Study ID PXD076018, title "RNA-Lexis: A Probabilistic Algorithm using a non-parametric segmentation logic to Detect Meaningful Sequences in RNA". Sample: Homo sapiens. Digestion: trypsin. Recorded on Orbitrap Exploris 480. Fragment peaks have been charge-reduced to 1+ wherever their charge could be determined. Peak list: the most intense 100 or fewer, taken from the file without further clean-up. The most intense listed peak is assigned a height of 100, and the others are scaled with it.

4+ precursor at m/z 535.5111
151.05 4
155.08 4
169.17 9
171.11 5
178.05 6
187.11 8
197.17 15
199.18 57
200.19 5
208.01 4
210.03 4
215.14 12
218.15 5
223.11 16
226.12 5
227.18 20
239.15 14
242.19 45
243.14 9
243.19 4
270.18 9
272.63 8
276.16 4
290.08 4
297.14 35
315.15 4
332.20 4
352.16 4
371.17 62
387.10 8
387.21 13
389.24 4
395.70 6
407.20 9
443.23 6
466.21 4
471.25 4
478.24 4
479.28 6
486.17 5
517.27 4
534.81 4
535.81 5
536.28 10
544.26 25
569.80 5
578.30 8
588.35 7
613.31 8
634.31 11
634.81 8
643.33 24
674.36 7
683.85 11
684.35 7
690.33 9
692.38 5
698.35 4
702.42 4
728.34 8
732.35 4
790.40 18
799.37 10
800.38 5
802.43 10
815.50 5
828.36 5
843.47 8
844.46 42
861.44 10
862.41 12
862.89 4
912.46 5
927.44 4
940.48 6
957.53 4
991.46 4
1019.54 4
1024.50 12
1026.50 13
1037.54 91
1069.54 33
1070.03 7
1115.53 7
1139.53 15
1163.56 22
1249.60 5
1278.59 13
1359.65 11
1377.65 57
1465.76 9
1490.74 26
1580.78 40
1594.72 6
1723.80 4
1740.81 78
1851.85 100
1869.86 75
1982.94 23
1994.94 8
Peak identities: 276.16: y2 +EK; 407.20: y3 +M; 544.26: y4 +H; 272.63: y4²⁺; 643.33: y5 +V; 790.40: y6 +F; 395.70: y6²⁺; 861.44: y7 +A; 1024.50: y8 +Y; 1139.53: y9 +D; 634.31: y10²⁺ +K; 683.85: y11²⁺ +V; 1465.76: y12 +V; 1580.78: y13 +D; 1740.81: y14 +C[Carbamidomethyl]; 1869.86: y15 +E; 1982.94: y16 +I; 270.18: b2 +[Carbamidomethyl]-VI; 1115.53: b9; 1278.59: b10 +Y; 578.30: b14³⁺; 1249.60: y10-H2O; 1723.80: y14-NH3; 862.41: y14-NH3²⁺; 1851.85: y15-H2O; 242.19: a2; 1070.03: prec²⁺; 215.14: int IE-CO; 243.14: int IE; 290.08: int EC[Carbamidomethyl]; 243.19: a2+i; 634.81: y10²⁺+i
Proposed sequence: [Carbamidomethyl]-VIEC[Carbamidomethyl]DVVKDYAFVHMEK
Estimated probability: 0.80
Also possible: nothing close